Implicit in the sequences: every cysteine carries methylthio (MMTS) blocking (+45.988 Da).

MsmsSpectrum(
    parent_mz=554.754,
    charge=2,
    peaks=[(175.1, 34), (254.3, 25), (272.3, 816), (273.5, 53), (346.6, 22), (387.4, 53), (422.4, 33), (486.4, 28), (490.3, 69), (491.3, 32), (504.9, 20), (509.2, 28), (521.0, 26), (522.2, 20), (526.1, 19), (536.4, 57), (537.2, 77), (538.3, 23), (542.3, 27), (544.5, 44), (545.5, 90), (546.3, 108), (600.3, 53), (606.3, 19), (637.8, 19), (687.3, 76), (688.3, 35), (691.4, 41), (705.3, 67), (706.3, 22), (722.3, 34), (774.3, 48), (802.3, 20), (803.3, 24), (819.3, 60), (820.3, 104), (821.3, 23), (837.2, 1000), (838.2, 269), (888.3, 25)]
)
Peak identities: 175.1 (y1), 272.3 (y2), 486.4 (y4), 600.3 (y5), 687.3 (y6), 774.3 (y7), 888.3 (y8), 509.2 (b5), 722.3 (b7), 837.2 (b8), 254.3 (y2-18), 606.3 (b6-17), 705.3 (b7-17), 819.3 (b8-18), 820.3 (b8-17), 545.5 (prec-18(2+)), 688.3 (y6+i), 706.3 (b7-17+i), 821.3 (b8-17+i), 838.2 (b8+i)
Putative peptide: YGNSSNVDPR
Reliability: 0.99
Molecular formula: C45H69N15O18
Share of listed intensity explained: 78%
Bonds covered: 8 of 9
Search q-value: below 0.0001
Protein match: Large ribosomal subunit protein mL64 (BEMITA_LOCUS9663, A0A9P0AEH2)
Protein positions: 111-120
Precursor neutral mass: 1107.493 Da
Stretches of unproven order: Y1-G2

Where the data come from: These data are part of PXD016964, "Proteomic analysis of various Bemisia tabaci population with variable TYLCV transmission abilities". The sample under study is from Bemisia tabaci. Whole-body proteomes of nine laboratory-reared whitefly populations from two cryptic species (MEAM1 and MED) differing in their ability to transmit Tomato yellow leaf curl virus were compared. The aim was to find insect and bacterial symbiont proteins associated with efficient virus transmission, with three biological and three technical replicates per population. Sample details: material: whole adult insects; medium: cotton seedlings. The proteins underwent trypsin digestion. The experiment used LTQ Orbitrap Velos as its mass spectrometer. Expect fragment mass errors of up to 0.5 m/z.